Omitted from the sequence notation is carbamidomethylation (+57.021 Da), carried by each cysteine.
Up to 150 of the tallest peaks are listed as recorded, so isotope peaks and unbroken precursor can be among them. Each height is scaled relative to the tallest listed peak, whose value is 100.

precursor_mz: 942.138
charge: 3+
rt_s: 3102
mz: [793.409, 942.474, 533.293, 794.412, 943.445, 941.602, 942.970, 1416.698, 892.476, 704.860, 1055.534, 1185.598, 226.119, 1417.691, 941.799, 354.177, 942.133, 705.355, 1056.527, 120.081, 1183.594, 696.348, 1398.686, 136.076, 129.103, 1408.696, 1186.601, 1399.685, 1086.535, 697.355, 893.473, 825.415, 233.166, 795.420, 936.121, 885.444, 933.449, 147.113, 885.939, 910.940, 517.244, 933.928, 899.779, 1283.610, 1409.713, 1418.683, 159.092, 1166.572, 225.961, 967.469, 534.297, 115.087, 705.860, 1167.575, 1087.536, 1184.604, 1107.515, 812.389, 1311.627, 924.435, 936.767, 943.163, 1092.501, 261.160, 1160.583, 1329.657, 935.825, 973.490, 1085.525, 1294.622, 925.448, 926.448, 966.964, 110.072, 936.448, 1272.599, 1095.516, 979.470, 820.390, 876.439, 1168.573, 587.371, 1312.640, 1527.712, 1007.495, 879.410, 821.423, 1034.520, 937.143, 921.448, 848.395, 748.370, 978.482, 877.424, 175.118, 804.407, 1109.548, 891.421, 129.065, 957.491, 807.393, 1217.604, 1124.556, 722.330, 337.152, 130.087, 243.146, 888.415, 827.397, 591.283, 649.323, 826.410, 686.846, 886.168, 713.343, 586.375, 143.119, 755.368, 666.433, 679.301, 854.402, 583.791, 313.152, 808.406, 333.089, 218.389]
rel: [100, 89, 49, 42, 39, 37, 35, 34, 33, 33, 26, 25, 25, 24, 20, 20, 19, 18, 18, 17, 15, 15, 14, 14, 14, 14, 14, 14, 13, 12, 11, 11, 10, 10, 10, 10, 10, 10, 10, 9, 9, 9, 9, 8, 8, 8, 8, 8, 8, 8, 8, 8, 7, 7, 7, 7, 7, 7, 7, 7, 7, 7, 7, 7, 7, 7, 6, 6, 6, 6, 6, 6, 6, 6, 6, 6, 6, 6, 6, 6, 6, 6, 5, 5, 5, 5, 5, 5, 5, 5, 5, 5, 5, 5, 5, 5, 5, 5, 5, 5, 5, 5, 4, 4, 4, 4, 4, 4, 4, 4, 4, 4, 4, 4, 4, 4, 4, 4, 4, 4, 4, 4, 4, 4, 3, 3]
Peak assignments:
y1 147.113
y5 533.293
y6 696.348
y7 793.409
y8 892.476
y9 1055.534
y10 1183.594
y12 1408.696
y12^2 704.860
y13^2 748.370
y15^2 820.390
b2 261.160
b7 825.415
b9 1086.535
b10 1185.598
b12 1329.657
b13 1416.698
b16^2 885.444
b17^2 966.964
y1-18 129.103
y1-17 130.087
y3-18^2 159.092
y10-17 1166.572
y10-17^2 583.791
y11-17 1294.622
y20-17^2 1124.556
b2-18 243.146
b7-17 808.406
b12-18 1311.627
b13-18 1398.686
b15-18^2 812.389
b16-18^2 876.439
b18-18^2 1007.495
a2 233.166
p-18^3 936.121
p^3 942.133
internal-PQ 226.119
internal-SPQ 313.152
internal-PQQ 354.177
internal-PQQY 517.244
imm H 110.072
imm F 120.081
imm Y 136.076
y5 13C 534.297
y6 13C 697.355
y12^2 13C 705.355
y12^2 13C2 705.860
y7 13C 794.412
y7 13C2 795.420
b16^2 13C 885.939
y8 13C 893.473
p-18^3 13C 936.448
b17^2 13C 967.469
b9 13C 1087.536
y10-17 13C 1167.575
y10-17 13C2 1168.573
y10 13C 1184.604
b10 13C 1186.601
b12-18 13C 1312.640
b13-18 13C 1399.685
b13 13C 1417.691
b13 13C2 1418.683
What it could be:
1) FLAEVHQFNVSGSPQQYVPYPTTSK - 99%
Modifications: none
Calculated mass: 2823.3868 Da
Share of listed intensity explained: 61%
Backbone bonds with an ion: 13 of 24
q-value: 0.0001
Source protein: NADH dehydrogenase [ubiquinone] 1 alpha subcomplex subunit 12 (NDUFA12, A0A2U9B395)
Position in protein: 110-134
Organism: Scophthalmus maximus
Residues whose order the peaks leave open: F1-L2, A3-Q7, F8-N9, S11-G12, P14-Q15, P21-S24

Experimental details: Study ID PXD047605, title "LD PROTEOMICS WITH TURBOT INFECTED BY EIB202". This sample is of Scophthalmus maximus origin. The sample: material: liver lipid droplets; time: 48 hours post-injection; treatment: PBS injection (control). Enzymatic digestion was performed using trypsin. Fragmentation by HCD; spectra measured on Q Exactive HF.